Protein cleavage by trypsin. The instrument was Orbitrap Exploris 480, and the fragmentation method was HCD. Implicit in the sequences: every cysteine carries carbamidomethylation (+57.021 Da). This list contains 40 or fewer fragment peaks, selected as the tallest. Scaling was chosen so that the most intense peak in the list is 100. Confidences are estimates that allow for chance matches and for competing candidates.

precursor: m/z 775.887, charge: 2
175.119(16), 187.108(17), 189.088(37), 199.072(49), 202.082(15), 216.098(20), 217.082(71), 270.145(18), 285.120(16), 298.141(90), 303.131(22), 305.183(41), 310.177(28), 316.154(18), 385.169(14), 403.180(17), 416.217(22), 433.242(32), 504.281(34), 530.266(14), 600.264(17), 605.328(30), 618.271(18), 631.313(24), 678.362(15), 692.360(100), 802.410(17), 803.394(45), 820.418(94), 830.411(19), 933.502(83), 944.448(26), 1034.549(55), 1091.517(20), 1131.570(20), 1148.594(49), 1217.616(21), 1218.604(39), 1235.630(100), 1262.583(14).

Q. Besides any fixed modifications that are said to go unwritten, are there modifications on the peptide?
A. No, there is none to report.

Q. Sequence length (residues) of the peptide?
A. It has 15 residues.

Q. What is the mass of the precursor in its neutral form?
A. 1549.759 Da, obtained as 2 × (m/z − 1.00728).

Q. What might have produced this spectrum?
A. DTVSNTLQSTAQGTK, firm, 99%

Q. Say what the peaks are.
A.
187.108,internal VS
189.088,a2+
199.072,b2-H2O+
216.098,internal NT
217.082,b2+
285.120,internal SNT-H2O
298.141,b3-H2O+
303.131,internal SNT
305.183,y3+
316.154,b3+
385.169,b4-H2O+
403.180,b4+
416.217,y4-NH3+
433.242,y4+
504.281,y5+
600.264,b6-H2O+
605.328,y6+
618.271,b6+
692.360,y7+
802.410,y8-H2O+
803.394,y8-NH3+
820.418,y8+
933.502,y9+
1034.549,y10+
1131.570,y11-NH3+
1148.594,y11+
1217.616,y12-H2O+
1218.604,y12-NH3+
1235.630,y12+
Probable co-eluting peptide: GSGSGNFNAQTGYKY/2 at m/z 775.85, with b3+ 202.082, y2+ 310.177, y4+ 530.266, y5+ 631.313, y7+ 830.411, y8+ 944.448, y9+ 1091.517, y11+ 1262.583